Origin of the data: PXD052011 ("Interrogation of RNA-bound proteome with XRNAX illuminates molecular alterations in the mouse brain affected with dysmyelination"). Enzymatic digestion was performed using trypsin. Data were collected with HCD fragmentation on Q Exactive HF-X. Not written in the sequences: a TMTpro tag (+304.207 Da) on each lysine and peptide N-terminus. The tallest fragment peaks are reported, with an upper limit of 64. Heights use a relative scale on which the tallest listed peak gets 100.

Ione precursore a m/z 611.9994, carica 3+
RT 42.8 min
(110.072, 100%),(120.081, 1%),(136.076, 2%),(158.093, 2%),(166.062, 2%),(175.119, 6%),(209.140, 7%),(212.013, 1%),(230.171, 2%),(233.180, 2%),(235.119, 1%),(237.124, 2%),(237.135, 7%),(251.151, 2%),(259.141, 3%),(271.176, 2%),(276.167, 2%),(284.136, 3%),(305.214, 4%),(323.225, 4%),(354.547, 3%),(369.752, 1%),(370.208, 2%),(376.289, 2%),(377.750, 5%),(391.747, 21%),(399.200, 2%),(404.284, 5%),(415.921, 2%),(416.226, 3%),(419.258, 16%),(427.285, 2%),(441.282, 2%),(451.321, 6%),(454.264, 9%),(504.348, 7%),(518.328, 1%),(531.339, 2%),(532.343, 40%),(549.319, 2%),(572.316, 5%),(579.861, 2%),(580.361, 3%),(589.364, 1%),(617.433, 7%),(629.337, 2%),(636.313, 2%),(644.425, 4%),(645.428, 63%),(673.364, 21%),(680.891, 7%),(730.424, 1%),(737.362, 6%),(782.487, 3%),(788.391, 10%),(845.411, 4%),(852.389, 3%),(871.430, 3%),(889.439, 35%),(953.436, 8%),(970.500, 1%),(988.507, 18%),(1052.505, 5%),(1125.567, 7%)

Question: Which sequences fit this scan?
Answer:
#1 NLLHVTDTGVGM(ox)TR - high, 99%

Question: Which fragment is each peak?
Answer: imm H at 110.072 | b3 at 645.428 | b2 at 532.343 | y9-CH4SO at 889.439 | y7-CH4SO at 673.364 | b4++ at 391.747 | y10-CH4SO at 988.507 | b1 at 419.258 | y8-CH4SO at 788.391 | y9 at 953.436 | int. HV-CO at 209.140 | a3 at 617.433 | y11-CH4SO at 1125.567 | int. HV at 237.135 | a2 at 504.348 | y1 at 175.119 | y7 at 737.362 | y6-CH4SO at 572.316 | y10 at 1052.505 | tag ion at 305.214 | y8 at 852.389 | y2-NH3 at 259.141 | b4 at 782.487 | y4-CH4SO at 416.226 | y6 at 636.313 | b5++ at 441.282 | b7++ at 549.319 | y2 at 276.167 | int. LH at 251.151 | y1-NH3 at 158.093

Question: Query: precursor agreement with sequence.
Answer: Using the theoretical m/z of 611.9986, one obtains an error of +1.3 ppm.